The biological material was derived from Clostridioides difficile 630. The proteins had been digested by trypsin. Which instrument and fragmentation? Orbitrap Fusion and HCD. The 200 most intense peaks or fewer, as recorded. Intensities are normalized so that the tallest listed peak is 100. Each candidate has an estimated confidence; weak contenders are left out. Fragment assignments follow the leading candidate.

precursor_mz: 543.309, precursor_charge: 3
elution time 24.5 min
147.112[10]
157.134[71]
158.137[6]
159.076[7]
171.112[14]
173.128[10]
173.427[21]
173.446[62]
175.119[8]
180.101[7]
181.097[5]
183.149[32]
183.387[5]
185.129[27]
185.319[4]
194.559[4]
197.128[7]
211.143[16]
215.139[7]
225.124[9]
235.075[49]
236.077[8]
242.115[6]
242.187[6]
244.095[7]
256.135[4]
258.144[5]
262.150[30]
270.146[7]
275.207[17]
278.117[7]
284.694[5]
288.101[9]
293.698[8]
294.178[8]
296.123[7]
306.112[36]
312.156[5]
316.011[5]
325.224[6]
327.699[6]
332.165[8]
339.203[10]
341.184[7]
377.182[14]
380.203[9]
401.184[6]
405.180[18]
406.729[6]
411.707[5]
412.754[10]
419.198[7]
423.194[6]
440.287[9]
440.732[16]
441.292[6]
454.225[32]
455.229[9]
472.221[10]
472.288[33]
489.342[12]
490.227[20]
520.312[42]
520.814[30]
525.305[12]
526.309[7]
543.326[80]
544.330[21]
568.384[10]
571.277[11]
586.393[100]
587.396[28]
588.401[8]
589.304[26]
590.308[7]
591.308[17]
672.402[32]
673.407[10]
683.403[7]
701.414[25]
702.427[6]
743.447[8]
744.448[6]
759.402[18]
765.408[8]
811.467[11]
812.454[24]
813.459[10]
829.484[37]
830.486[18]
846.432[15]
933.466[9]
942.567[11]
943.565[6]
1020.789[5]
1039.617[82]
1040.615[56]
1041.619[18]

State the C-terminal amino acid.
Lysine, i.e. K.

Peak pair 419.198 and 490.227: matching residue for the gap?
The difference is 71.029, which corresponds to alanine (A), residue mass 71.037.

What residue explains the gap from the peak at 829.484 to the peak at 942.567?
The gap amounts to 113.083; the matching residue is leucine or isoleucine (L/I) at residue mass 113.084.

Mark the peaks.
147.11	y1
275.21	y2
489.34	y4
586.39	y5
293.70	y5²⁺
701.41	y6
829.48	y7
942.57	y8
1039.62	y9
520.31	y9²⁺
185.13	b2
332.17	b3
419.20	b4
490.23	b5
589.30	b6
568.38	y5-H2O
284.69	y5-H2O²⁺
683.40	y6-H2O
811.47	y7-H2O
812.45	y7-NH3
406.73	y7-NH3²⁺
401.18	b4-H2O
472.22	b5-H2O
525.31	b6-CH4SO
157.13	a2
159.08	int SA
171.11	int AV
183.15	int PI-CO
197.13	int VP
211.14	int PI
215.14	int TI
235.08	int M[Oxidation]S
242.19	int IK
244.10	int QD
258.14	int SAV
288.10	int M[Oxidation]SA-H2O
306.11	int M[Oxidation]SA
339.20	int PIQ
405.18	int M[Oxidation]SAV
440.29	int PTIK
158.14	a2 iso1
236.08	int M[Oxidation]S iso1
441.29	int PTIK iso1
520.81	y9²⁺ iso1
526.31	b6-CH4SO iso1
587.40	y5 iso1
588.40	y5 iso2
590.31	b6 iso1
813.46	y7-NH3 iso1
830.49	y7 iso1
943.57	y8 iso1
1040.62	y9 iso1
1041.62	y9 iso2

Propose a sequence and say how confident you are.
ALM[Oxidation]SAVPIQDPTIKK - 0.99

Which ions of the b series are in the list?
b2, b3, b4, b5 and b6.